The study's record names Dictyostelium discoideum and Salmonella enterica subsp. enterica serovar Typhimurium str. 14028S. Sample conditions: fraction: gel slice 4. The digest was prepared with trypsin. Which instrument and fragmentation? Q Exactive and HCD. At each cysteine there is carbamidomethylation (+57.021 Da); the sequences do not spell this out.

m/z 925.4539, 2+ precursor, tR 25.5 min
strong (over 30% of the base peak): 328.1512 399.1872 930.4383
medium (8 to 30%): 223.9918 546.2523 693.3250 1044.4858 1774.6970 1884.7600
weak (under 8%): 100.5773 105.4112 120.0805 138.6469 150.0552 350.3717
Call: [Formyl]-GELAFFLNPGESLEGNK (confidence 40%)
Precursor neutral mass: 1848.893 Da
Ion assignments: 930.4383 is y9, 1044.4858 is y10, 328.1512 is b3, 399.1872 is b4, 546.2523 is b5, 693.3250 is b6, 120.0805 is immonium F